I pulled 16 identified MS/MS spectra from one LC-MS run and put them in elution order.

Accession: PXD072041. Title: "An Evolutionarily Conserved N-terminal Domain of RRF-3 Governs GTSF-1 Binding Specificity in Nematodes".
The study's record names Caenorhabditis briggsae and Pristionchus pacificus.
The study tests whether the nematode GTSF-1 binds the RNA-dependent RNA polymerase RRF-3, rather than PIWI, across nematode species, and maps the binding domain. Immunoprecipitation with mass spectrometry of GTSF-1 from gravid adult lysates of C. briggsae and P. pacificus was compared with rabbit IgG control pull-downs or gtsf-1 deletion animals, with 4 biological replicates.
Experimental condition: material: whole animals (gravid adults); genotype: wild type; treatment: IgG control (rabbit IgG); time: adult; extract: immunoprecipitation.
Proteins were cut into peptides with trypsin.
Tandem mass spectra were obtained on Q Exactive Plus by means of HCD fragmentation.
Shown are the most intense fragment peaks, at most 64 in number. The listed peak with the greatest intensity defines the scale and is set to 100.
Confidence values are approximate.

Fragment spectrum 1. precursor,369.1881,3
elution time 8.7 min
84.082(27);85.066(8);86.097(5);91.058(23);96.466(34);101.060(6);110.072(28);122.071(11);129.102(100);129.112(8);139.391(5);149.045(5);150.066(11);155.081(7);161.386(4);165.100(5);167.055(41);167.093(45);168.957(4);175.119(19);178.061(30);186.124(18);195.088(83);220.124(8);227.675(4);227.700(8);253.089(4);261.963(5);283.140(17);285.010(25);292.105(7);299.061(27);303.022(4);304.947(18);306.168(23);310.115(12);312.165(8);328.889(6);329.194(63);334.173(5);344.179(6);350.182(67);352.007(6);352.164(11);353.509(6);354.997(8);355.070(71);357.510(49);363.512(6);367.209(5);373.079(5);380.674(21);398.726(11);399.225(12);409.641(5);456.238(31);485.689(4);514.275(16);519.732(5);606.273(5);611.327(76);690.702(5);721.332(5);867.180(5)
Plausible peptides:
  GHDGKPGQPGR - 0.99
Order not fixed by the main ion series: G4-K5, G7-Q8, P9-G10
Fragment matches: K-NH3 immonium at 84.082; H immonium at 110.072; y3++ at 165.100; a2 at 167.093; y1 at 175.119; b2 at 195.088; internal-PGQ at 283.140; b3-H2O at 292.105; y6++ at 306.168; b3 at 310.115; y3-NH3 at 312.165; y3 at 329.194; y10+++ at 350.182; precursor-NH3+++ at 363.512; b8-NH3++ at 380.674; y8++ at 398.726; y9++ at 456.238; y5 at 514.275; y6 at 611.327

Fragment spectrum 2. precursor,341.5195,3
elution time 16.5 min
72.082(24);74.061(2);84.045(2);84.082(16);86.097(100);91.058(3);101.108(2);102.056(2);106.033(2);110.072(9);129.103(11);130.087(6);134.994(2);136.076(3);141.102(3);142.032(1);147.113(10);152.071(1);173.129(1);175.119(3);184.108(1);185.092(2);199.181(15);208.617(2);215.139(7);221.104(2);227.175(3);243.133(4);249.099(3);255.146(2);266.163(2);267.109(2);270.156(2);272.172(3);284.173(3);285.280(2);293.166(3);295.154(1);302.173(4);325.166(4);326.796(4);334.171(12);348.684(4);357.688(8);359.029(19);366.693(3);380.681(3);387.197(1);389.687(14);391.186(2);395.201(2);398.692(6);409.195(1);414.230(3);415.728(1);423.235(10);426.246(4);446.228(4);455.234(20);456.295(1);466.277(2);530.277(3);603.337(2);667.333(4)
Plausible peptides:
  LLEHM[Oxidation]VHK - 0.99
Order not fixed by the main ion series: M5-V6
Fragment matches: V immonium at 72.082; y1++ at 74.061; E-H2O immonium at 84.045; K-NH3 immonium at 84.082; L/I immonium at 86.097; K immonium at 101.108; E immonium at 102.056; H immonium at 110.072; y1-H2O at 129.103; y1-NH3 at 130.087; y1 at 147.113; a2 at 199.181; internal-LE-CO at 215.139; b2 at 227.175; internal-LE at 243.133; internal-EH-H2O at 249.099; y2-H2O at 266.163; internal-EH at 267.109; y2 at 284.173; y5-CH4SO++ at 302.173; y5++ at 334.171; y6-CH4SO++ at 366.693; y6-H2O++ at 389.687; y6++ at 398.692; y7-CH4SO++ at 423.235; y7-H2O++ at 446.228; y7++ at 455.234; y4-CH4SO at 466.277; y4 at 530.277; y5-CH4SO at 603.337; y5 at 667.333

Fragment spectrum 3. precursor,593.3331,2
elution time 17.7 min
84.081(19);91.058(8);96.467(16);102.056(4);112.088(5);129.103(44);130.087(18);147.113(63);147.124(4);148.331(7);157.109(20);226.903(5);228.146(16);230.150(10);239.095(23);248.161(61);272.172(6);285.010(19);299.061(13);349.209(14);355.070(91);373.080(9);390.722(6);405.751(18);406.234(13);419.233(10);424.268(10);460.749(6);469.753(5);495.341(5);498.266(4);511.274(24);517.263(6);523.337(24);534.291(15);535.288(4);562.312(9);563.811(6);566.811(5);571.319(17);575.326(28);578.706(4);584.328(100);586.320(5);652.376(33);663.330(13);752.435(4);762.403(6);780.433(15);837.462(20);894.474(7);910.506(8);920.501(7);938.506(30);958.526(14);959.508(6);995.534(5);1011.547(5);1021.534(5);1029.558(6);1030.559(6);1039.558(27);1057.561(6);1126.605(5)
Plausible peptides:
  RAPVVEQGTTK - 0.99
Order not fixed by the main ion series: P3-V4
Fragment matches: K-NH3 immonium at 84.081; E immonium at 102.056; R-NH3 immonium at 112.088; y1-H2O at 129.103; y1-NH3 at 130.087; y1 at 147.113; b2 at 228.146; y2-H2O at 230.150; y2 at 248.161; y3 at 349.209; b7++ at 390.722; y4 at 406.234; b8++ at 419.233; b4 at 424.268; b9-H2O++ at 460.749; b9++ at 469.753; a5 at 495.341; b10-H2O++ at 511.274; y5-NH3 at 517.263; b5 at 523.337; y5 at 534.291; precursor-H2O++ at 584.328; b6 at 652.376; y6 at 663.330; y7 at 762.403; b7 at 780.433; b8 at 837.462; a9 at 910.506; b9-H2O at 920.501; b9 at 938.506; y9 at 958.526; y10-H2O at 1011.547; b10-H2O at 1021.534; y10 at 1029.558; y10 13C at 1030.559; b10 at 1039.558

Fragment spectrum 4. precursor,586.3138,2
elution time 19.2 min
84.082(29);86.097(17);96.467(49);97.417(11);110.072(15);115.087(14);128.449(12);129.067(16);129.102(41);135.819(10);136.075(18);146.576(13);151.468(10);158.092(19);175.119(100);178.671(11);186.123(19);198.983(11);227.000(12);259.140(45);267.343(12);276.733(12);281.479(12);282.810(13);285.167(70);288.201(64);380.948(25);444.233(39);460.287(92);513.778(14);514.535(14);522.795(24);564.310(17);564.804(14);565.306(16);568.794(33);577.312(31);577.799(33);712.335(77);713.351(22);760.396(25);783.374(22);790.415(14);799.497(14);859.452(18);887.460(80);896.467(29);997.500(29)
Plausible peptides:
  GARPQSDAITR - 0.99
Order not fixed by the main ion series: G1-A2, Q5-D7
Fragment matches: L/I immonium at 86.097; b2 at 129.067; y1-NH3 at 158.092; y1 at 175.119; y2-NH3 at 259.140; b3 at 285.167; y8++ at 444.233; y4 at 460.287; y9-NH3++ at 513.778; precursor-H2O++ at 577.312; precursor-NH3++ at 577.799; b7 at 712.335; b8 at 783.374; y7 at 790.415; y8 at 887.460; b9 at 896.467; b10 at 997.500

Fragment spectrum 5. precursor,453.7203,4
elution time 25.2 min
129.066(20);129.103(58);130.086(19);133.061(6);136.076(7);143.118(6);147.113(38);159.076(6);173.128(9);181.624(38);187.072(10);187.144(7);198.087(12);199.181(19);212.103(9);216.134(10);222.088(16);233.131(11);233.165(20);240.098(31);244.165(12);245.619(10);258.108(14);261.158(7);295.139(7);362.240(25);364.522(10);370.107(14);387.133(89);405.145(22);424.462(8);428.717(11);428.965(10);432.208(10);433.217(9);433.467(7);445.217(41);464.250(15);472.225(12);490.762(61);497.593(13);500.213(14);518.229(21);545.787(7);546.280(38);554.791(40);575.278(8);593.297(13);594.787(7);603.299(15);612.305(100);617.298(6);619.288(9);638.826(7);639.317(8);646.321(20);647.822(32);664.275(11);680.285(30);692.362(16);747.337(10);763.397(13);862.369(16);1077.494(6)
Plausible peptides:
  EQM[Oxidation]LADQSRPYDSKK - 0.99
Order not fixed by the main ion series: E1-Q2, S8-D12, S13-K14
Fragment matches: y1-H2O at 129.103; y1-NH3 at 130.086; Y immonium at 136.076; y1 at 147.113; internal-AD-CO at 159.076; y3++ at 181.624; internal-AD at 187.072; internal-SK at 216.134; b2-H2O at 240.098; b2 at 258.108; y3 at 362.240; b3-H2O at 387.133; b3 at 405.145; y8++ at 490.762; b4-H2O at 500.213; b4 at 518.229; y9-H2O++ at 545.787; y9-NH3++ at 546.280; y9++ at 554.791; y10-H2O++ at 603.299; y10++ at 612.305; y11-NH3++ at 639.317; y11++ at 647.822

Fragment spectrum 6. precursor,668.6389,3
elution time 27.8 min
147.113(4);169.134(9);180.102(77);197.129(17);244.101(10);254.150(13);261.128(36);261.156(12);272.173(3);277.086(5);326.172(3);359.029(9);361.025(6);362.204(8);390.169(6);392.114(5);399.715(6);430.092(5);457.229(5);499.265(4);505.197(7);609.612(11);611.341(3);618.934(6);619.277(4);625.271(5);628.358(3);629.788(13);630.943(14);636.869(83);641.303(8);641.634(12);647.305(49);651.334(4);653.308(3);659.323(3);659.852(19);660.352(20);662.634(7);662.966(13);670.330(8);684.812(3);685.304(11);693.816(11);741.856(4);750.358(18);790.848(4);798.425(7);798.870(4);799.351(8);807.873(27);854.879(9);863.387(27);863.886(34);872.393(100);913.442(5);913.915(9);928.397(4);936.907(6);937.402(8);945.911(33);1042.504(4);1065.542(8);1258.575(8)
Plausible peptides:
  LM[Oxidation]EDLQSEEDKGNHTNK - 0.99
Order not fixed by the main ion series: S7-E8, G12-N13
Fragment matches: y1 at 147.113; b2-CH4SO at 197.129; b2 at 261.128; y2 at 261.156; internal-M[Oxidation]E at 277.086; b3-CH4SO at 326.172; y3 at 362.204; b3 at 390.169; internal-M[Oxidation]ED at 392.114; y7++ at 399.715; y8++ at 457.229; y4 at 499.265; b4 at 505.197; y11++ at 629.788; y16+++ at 630.943; precursor-CH4SO+++ at 647.305; y6-NH3 at 653.308; precursor-H2O+++ at 662.634; precursor-NH3+++ at 662.966; y6 at 670.330; y12-H2O++ at 684.812; y12-NH3++ at 685.304; y12++ at 693.816; y13++ at 750.358; y7 at 798.425; y14-H2O++ at 798.870; y14-NH3++ at 799.351; y14++ at 807.873; y15-NH3++ at 863.886; y8 at 913.442; y16-CH4SO++ at 913.915; y16-H2O++ at 936.907; y16-NH3++ at 937.402; y16++ at 945.911; y9 at 1042.504; y11 at 1258.575

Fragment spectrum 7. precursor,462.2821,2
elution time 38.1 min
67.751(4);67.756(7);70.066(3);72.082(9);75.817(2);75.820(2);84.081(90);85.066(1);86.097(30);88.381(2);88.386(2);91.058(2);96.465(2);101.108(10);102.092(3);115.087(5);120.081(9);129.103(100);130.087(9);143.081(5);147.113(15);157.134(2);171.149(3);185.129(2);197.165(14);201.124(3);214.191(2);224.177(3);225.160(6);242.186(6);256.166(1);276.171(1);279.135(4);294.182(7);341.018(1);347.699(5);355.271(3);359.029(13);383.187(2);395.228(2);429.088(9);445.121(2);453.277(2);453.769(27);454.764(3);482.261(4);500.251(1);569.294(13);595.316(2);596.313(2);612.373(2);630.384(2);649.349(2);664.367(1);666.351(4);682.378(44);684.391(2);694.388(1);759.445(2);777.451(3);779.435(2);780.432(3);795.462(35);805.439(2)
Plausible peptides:
  KLLSSTFK - 0.99
Order not fixed by the main ion series: none
Fragment matches: K-NH3 immonium at 84.081; L/I immonium at 86.097; a1 at 101.108; F immonium at 120.081; y1-H2O at 129.103; y1-NH3 at 130.087; y1 at 147.113; internal-LS at 201.124; a2 at 214.191; b2-H2O at 224.177; b2-NH3 at 225.160; b2 at 242.186; b5-H2O++ at 256.166; y2-H2O at 276.171; y2 at 294.182; b3 at 355.271; y3 at 395.228; precursor-H2O++ at 453.277; precursor-NH3++ at 453.769; y4 at 482.261; y5 at 569.294; b6-H2O at 612.373; b6 at 630.384; y6-H2O at 664.367; y6 at 682.378; b7-H2O at 759.445; b7 at 777.451; y7 at 795.462

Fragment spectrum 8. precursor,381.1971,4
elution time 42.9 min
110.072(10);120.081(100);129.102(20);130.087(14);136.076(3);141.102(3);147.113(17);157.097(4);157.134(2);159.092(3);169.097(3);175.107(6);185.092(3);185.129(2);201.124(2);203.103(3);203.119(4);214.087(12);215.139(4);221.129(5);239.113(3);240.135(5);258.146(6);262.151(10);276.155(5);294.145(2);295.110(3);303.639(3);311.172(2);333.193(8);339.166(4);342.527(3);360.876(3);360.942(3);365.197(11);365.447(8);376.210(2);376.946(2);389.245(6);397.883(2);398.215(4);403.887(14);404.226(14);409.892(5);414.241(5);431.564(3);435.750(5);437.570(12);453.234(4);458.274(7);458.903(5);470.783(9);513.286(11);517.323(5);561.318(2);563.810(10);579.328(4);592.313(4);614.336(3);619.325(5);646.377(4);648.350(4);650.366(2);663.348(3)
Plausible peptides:
  FM[Oxidation]TTHEIEKLEK - 0.99
Order not fixed by the main ion series: H5-I7, E8-L10
Fragment matches: H immonium at 110.072; F immonium at 120.081; y1-H2O at 129.102; y1-NH3 at 130.087; y1 at 147.113; internal-TT-CO at 175.107; internal-TT-H2O at 185.092; internal-TT at 203.103; internal-TH at 239.113; y2-H2O at 258.146; y2 at 276.155; b2 at 295.110; y8+++ at 342.527; precursor-CH4SO++++ at 365.197; precursor-CH4SO++++ 13C at 365.447; y9+++ at 376.210; y10+++ at 409.892; y7-H2O++ at 435.750; y11+++ at 458.903; y8++ at 513.286; y9++ at 563.810; y10++ at 614.336; y5 at 646.377

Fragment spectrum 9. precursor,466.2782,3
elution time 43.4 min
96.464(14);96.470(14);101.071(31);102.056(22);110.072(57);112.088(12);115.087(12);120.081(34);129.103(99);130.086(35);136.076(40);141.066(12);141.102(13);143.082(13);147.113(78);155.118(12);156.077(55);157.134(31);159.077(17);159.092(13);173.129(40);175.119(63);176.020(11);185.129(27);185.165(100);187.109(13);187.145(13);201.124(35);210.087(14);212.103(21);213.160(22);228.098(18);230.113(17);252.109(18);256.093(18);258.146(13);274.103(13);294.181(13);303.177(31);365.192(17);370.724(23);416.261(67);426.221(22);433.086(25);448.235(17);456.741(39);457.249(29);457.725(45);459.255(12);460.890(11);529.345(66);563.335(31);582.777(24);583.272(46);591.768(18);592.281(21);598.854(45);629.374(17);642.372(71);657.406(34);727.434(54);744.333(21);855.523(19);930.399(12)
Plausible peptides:
  LSAAAQKPAGEIIK - 0.99
Order not fixed by the main ion series: A4-Q6, P8-E11
Fragment matches: Q immonium at 101.071; E immonium at 102.056; y1-H2O at 129.103; y1-NH3 at 130.086; y1 at 147.113; a2 at 173.129; y3++ at 187.145; b2 at 201.124; internal-SAA-H2O at 212.103; internal-SAA at 230.113; y11++ at 563.335; y12++ at 598.854; y13++ at 642.372; y7 at 727.434; y8 at 855.523

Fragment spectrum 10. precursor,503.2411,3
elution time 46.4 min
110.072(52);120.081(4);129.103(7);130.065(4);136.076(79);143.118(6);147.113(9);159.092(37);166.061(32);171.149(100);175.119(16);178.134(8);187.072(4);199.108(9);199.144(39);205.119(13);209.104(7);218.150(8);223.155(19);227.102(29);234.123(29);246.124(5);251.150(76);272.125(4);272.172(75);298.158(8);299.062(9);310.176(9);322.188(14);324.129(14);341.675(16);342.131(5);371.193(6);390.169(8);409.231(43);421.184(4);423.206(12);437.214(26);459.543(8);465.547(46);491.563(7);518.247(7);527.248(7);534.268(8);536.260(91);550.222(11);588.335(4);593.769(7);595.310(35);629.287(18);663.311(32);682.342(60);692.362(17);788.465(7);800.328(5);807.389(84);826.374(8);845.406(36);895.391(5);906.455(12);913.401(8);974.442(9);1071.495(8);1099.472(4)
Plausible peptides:
  LHADPEYSWHPR - 0.99
Order not fixed by the main ion series: none
Fragment matches: H immonium at 110.072; Y immonium at 136.076; W immonium at 159.092; y1 at 175.119; internal-AD at 187.072; internal-PE-CO at 199.108; y3++ at 205.119; internal-HA at 209.104; a2 at 223.155; internal-PE at 227.102; b2 at 251.150; y2 at 272.172; y4++ at 298.158; b3 at 322.188; internal-HAD at 324.129; y5++ at 341.675; internal-DPE at 342.131; internal-PEY at 390.169; y3 at 409.231; internal-HADP at 421.184; y6++ at 423.206; b4 at 437.214; y11+++ at 465.547; y8-H2O++ at 527.248; b5 at 534.268; y9++ at 593.769; y4 at 595.310; y10++ at 629.287; b6 at 663.311; y5 at 682.342; b7 at 826.374; y6 at 845.406; b8-H2O at 895.391; b8 at 913.401; y7 at 974.442; y8 at 1071.495
Probably mixed in: VVDGVPEYK, charge 2, m/z 503.27; its peaks: y1 at 147.113; b2 at 199.144; y2 at 310.176; b4 at 371.193; y6 at 692.362; y7 at 807.389; y8 at 906.455

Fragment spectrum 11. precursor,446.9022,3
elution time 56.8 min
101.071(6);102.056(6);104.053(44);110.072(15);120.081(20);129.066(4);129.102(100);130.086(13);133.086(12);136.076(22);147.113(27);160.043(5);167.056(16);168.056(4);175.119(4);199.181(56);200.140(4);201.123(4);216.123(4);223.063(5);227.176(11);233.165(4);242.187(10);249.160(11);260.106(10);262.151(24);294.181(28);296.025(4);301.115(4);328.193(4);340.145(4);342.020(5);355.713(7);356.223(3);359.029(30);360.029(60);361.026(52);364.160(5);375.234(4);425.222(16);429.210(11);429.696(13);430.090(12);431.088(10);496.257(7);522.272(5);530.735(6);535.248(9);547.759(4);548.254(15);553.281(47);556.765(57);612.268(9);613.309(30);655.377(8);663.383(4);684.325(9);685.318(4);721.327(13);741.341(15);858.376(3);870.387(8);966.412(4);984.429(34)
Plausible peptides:
  IIKNEGMGAMFK - 0.99
Order not fixed by the main ion series: none
Fragment matches: internal-GA-CO at 101.071; E immonium at 102.056; M immonium at 104.053; F immonium at 120.081; internal-GA at 129.066; y1-H2O at 129.102; y1-NH3 at 130.086; y1 at 147.113; a2 at 199.181; b2 at 227.176; internal-IK at 242.187; internal-MGA at 260.106; y2 at 294.181; internal-NEG at 301.115; b6++ at 328.193; y3 at 425.222; internal-KNEG at 429.210; y4 at 496.257; y10-H2O++ at 547.759; y10-NH3++ at 548.254; y5 at 553.281; y10++ at 556.765; y11++ at 613.309; b6 at 655.377; y6 at 684.325; y7 at 741.341; y8 at 870.387; y9-H2O at 966.412; y9 at 984.429

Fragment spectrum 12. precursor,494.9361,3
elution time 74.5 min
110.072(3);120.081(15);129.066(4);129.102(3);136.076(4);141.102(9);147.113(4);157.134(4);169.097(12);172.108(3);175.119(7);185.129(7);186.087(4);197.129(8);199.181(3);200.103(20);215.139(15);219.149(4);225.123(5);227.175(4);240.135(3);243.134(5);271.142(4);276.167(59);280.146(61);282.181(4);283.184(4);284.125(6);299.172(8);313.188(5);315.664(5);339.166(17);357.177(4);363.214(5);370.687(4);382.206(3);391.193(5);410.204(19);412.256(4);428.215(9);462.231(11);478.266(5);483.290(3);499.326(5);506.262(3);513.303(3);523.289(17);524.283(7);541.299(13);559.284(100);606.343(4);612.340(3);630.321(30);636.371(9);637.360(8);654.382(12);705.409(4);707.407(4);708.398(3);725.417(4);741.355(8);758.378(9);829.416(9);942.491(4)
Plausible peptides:
  ELNALLAQAPADTR - 0.99
Order not fixed by the main ion series: E1-L2
Fragment matches: internal-AP-CO at 141.102; internal-AL-CO at 157.134; internal-AP at 169.097; internal-AQ-CO at 172.108; y1 at 175.119; internal-AL at 185.129; internal-NA at 186.087; internal-LL-CO at 199.181; internal-AQ at 200.103; a2 at 215.139; b2-H2O at 225.123; internal-LL at 227.175; internal-APA at 240.135; b2 at 243.134; y5-H2O++ at 271.142; y2 at 276.167; y5++ at 280.146; internal-PAD at 284.125; internal-LNA at 299.172; internal-LAQ at 313.188; y6++ at 315.664; b3-H2O at 339.166; b3 at 357.177; y7-H2O++ at 370.687; y3 at 391.193; b4-H2O at 410.204; internal-LNAL at 412.256; b4 at 428.215; y4 at 462.231; a5 at 513.303; b5-H2O at 523.289; b5 at 541.299; y5 at 559.284; y6 at 630.321; b6-H2O at 636.371; b6-NH3 at 637.360; b6 at 654.382; b7-H2O at 707.407; b7-NH3 at 708.398; b7 at 725.417; y7-NH3 at 741.355; y7 at 758.378; y8 at 829.416

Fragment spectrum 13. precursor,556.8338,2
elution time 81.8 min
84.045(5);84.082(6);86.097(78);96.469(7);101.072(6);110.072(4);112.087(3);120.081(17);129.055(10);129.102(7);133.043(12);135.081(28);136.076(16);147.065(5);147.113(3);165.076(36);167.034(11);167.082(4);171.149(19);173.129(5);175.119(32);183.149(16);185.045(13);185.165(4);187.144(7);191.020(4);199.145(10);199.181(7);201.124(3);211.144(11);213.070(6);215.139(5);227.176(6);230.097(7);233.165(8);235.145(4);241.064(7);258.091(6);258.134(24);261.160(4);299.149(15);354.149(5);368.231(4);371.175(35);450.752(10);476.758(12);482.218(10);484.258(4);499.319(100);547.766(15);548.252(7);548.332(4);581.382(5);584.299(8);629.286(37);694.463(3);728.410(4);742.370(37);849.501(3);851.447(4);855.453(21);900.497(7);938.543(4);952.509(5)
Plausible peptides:
  DFRLPVPLR - 0.95
Order not fixed by the main ion series: F2-R3, P5-V6, P7-L8
Fragment matches: L/I immonium at 86.097; R-NH3 immonium at 112.087; F immonium at 120.081; y1 at 175.119; b4-NH3++ at 258.134; y3-NH3 at 368.231; y8++ at 499.319; y5 at 581.382; y6 at 694.463; b6 at 728.410; b8 at 938.543

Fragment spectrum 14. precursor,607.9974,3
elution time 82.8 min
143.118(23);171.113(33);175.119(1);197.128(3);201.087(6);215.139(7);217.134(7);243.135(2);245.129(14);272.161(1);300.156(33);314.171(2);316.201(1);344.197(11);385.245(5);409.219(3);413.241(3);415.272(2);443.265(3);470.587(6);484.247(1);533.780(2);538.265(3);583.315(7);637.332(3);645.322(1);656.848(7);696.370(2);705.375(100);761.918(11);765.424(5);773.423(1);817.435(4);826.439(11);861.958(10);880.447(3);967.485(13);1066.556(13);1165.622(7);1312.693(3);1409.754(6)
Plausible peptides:
  VAEIPFVVSDKVESFR - 0.99
Order not fixed by the main ion series: S14-F15
Fragment matches: a2 at 143.118; b2 at 171.113; y1 at 175.119; internal-AE at 201.087; internal-EI-CO at 215.139; internal-PF-CO at 217.134; internal-EI at 243.135; internal-PF at 245.129; a3 at 272.161; b3 at 300.156; internal-AEI at 314.171; internal-PFV at 344.197; a4 at 385.245; y3 at 409.219; b4 at 413.241; internal-PFVV at 443.265; y8++ at 484.247; y9++ at 533.780; y4 at 538.265; y10++ at 583.315; y5 at 637.332; internal-PFVVSD at 645.322; y11++ at 656.848; y12-H2O++ at 696.370; y12++ at 705.375; y13++ at 761.918; y6 at 765.424; y14-H2O++ at 817.435; y14++ at 826.439; y15++ at 861.958; y7 at 880.447; y8 at 967.485; y9 at 1066.556; y10 at 1165.622; y11 at 1312.693; y12 at 1409.754

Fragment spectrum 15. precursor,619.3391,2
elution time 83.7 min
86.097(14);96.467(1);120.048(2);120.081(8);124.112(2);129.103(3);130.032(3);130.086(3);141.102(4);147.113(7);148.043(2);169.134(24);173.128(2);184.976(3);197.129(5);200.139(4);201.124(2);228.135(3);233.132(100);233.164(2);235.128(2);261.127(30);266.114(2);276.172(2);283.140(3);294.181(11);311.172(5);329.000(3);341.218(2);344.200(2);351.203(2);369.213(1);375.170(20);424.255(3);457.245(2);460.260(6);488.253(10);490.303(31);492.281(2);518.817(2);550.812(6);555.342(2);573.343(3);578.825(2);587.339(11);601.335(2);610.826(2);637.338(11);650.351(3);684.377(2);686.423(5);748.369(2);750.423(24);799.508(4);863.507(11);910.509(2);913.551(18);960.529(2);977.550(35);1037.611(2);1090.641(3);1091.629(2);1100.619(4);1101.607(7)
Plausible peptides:
  M[Oxidation]INILM[Oxidation]PVFK - 0.99
Order not fixed by the main ion series: P7-V8
Fragment matches: L/I immonium at 86.097; a1 at 120.048; F immonium at 120.081; y1-H2O at 129.103; y1-NH3 at 130.086; y1 at 147.113; b2-CH4SO at 197.129; internal-IN-CO at 200.139; internal-IN at 228.135; a2 at 233.132; b2 at 261.127; y2-H2O at 276.172; y2 at 294.181; b3-CH4SO at 311.172; internal-INI at 341.218; internal-PVF at 344.200; b3 at 375.170; b4-CH4SO at 424.255; a4 at 460.260; b4 at 488.253; y4 at 490.303; a5 at 573.343; precursor-CH4SO++ at 587.339; b5 at 601.335; precursor-NH3++ at 610.826; y5 at 637.338; b6-CH4SO at 684.377; y6-CH4SO at 686.423; b6 at 748.369; y6 at 750.423; y7-CH4SO at 799.508; y7 at 863.507; y8-CH4SO at 913.551; y8-NH3 at 960.529; y8 at 977.550; y9 at 1090.641

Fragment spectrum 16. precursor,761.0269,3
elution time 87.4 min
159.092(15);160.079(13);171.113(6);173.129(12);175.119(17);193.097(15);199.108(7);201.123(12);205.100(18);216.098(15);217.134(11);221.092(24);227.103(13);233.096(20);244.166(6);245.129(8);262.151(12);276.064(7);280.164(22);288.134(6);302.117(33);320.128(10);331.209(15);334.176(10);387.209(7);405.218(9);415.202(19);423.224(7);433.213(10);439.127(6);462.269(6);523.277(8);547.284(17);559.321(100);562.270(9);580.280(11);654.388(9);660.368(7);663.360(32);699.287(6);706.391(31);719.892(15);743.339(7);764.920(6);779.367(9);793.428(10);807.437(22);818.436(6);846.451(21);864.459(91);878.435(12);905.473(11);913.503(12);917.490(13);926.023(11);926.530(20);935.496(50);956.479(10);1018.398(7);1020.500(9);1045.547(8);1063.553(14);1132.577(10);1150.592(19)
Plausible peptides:
  MTSIFYDC[Carbamidomethyl]LSQAGTFPTVSR - 0.99
Order not fixed by the main ion series: M1-T2, D7-C8, T17-V18
Fragment matches: internal-PT-CO at 171.113; internal-SI-CO at 173.129; y1 at 175.119; internal-PT at 199.108; internal-SI at 201.123; a2 at 205.100; internal-SQ at 216.098; internal-FP-CO at 217.134; b2 at 233.096; internal-FP at 245.129; y2 at 262.151; internal-DC[Carbamidomethyl] at 276.064; y5++ at 280.164; b3-H2O at 302.117; b3 at 320.128; a4 at 405.218; b4-H2O at 415.202; b4 at 433.213; internal-YDC[Carbamidomethyl] at 439.127; y4 at 462.269; y10-H2O++ at 523.277; y5 at 559.321; b5-H2O at 562.270; b5 at 580.280; y6 at 706.391; b6 at 743.339; y7 at 807.437; y8-H2O at 846.451; y8 at 864.459; y9-H2O at 917.490; y9 at 935.496; b8 at 1018.398; y10-H2O at 1045.547; y10 at 1063.553; y11-H2O at 1132.577; y11 at 1150.592